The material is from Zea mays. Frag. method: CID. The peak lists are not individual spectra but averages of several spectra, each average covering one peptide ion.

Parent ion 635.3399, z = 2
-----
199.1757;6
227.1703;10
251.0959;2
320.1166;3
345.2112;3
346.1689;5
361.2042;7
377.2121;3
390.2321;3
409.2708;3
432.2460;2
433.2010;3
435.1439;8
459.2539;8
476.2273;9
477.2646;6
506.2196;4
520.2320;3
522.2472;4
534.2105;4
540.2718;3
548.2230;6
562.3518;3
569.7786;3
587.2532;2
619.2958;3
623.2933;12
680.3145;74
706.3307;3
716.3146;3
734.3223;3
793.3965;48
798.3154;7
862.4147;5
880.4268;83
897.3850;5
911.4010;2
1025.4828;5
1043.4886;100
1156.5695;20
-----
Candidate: ILYSLGFDDVK
Confidence in the match: near certain, 99%
Chemical formula: C60H92N12O18
Matched intensity: 86%
Backbone bonds with an ion: 8 of 10
Order not shown by the fragments: D9-K11
Fragment matches:
199.1757,a2
227.1703,b2
251.0959,int(YS)
320.1166,int(GFD)
361.2042,y3
390.2321,b3
433.2010,int(LGFD)
435.1439,int(GFDD)
459.2539,b4-H2O
476.2273,y4
477.2646,b4
522.2472,y9²⁺
569.7786,y10-H2O²⁺
623.2933,y5
680.3145,y6
793.3965,y7
862.4147,y8-H2O
880.4268,y8
1025.4828,y9-H2O
1043.4886,y9
1156.5695,y10